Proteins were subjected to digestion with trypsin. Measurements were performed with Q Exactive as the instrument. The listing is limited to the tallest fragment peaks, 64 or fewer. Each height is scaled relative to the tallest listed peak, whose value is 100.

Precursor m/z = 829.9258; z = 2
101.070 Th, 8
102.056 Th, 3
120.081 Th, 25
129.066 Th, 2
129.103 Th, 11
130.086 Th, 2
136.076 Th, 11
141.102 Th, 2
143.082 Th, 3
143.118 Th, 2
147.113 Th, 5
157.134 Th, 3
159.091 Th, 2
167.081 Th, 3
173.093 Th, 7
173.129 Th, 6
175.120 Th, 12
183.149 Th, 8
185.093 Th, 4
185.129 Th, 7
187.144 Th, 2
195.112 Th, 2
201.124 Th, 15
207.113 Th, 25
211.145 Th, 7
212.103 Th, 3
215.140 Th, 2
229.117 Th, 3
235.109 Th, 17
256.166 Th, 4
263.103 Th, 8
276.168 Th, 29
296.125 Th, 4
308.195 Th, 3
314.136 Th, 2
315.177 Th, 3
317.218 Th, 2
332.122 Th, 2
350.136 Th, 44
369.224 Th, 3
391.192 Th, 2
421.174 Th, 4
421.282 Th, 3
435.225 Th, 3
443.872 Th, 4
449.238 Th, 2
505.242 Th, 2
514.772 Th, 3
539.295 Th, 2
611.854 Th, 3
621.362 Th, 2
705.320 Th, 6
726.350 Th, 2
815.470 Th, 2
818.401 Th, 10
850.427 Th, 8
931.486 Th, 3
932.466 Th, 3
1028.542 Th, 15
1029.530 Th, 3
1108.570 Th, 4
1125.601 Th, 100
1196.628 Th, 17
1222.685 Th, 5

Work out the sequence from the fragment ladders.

The precursor has m/z 829.9258 and charge 2+, which gives a neutral mass of 1657.837 Da.

Start at 19.018 (water plus a proton) and follow the y series from the C-terminus:
y1 175.120: +156.102 = R
y2 276.168: +101.048 = T
y3 391.192: +115.024 = D
y4 505.242: +114.050 = N
y6 705.320: +200.078 = perhaps A + E (order unknown)
y7 818.401: +113.081 = L/I
y8 931.486: +113.085 = L/I
y9 1028.542: +97.056 = P
y10 1125.601: +97.059 = P
y11 1196.628: +71.027 = A
The last y ion falls 462.22 short of MH+, which corresponds to an unresolved gap

For the b series, read from the N-terminus and start from a proton (1.007):
b2 235.109: +234.102 = perhaps A + Y, or F + S, or H + P (order unknown)
b3 350.136: +115.027 = D

Across the two ladders, b 350.136 to the complement of y 1196.628: 113.09 = L/I

So far the sequence reads [gap 234.102]DLAPPLL[gap 200.078]NDTR, with masses in place of the unread parts. Any L could be I.

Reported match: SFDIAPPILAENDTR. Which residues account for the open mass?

Gap 234.102 -> SF (234.100)
Gap 200.078 -> AE (200.080)
Calculated mass 1657.831 Da; observed 1657.837 Da.

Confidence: 0.99
Fragment assignments: imm(E) (102.056), imm(F) (120.081), IA-CO internal (157.134), y1 (175.120), PI-CO internal (183.149), IA internal (185.129), PP internal (195.112), DI-CO internal (201.124), a2 (207.113), PI internal (211.145), DI internal (229.117), b2 (235.109), FD internal (263.103), y2 (276.168), b3-H2O (332.122), b3 (350.136), y3 (391.192), PPIL internal (421.282), y4 (505.242), y9++ (514.772), PPILAE internal (621.362), y6 (705.320), y7 (818.401), y8 (931.486), y9 (1028.542), y10-NH3 (1108.570), y10 (1125.601), y11 (1196.628)